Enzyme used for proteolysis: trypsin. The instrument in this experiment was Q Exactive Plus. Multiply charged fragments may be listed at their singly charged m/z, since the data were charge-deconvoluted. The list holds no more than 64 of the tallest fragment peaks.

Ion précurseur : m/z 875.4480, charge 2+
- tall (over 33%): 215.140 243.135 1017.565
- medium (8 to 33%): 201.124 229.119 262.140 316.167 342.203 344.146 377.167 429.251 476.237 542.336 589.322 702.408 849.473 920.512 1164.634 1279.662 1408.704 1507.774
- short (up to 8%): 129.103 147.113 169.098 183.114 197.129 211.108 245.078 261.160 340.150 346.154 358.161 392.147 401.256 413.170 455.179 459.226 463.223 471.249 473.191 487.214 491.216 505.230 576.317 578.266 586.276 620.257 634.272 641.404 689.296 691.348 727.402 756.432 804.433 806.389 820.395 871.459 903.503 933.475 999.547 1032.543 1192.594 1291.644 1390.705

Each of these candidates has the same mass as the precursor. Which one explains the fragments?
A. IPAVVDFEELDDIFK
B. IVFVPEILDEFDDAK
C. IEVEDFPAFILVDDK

C - IEVEDFPAFILVDDK. Matched b and y ions by option: 2 for A, 1 for B and 17 for C.

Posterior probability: 99%
Peak identities: y1-H2O at 129.103, y1 at 147.113, internal-PA at 169.098, internal-EV-CO at 201.124, internal-EV-H2O at 211.108, a2 at 215.140, internal-EV at 229.119, b2 at 243.135, internal-ED at 245.078, internal-FI at 261.160, y2 at 262.140, internal-FPA at 316.167, internal-EVE-H2O at 340.150, b3 at 342.203, internal-VED at 344.146, internal-EVE at 358.161, y3 at 377.167, internal-EDF at 392.147, internal-PAFI at 429.251, b4 at 471.249, internal-EVED at 473.191, y4 at 476.237, internal-VEDF at 491.216, internal-PAFIL at 542.336, b5 at 586.276, y5 at 589.322, internal-PAFILV at 641.404, y6 at 702.408, y7 at 849.473, y8 at 920.512, y9-H2O at 999.547, y9 at 1017.565, y10 at 1164.634, y11 at 1279.662, y12-H2O at 1390.705, y12 at 1408.704, y13 at 1507.774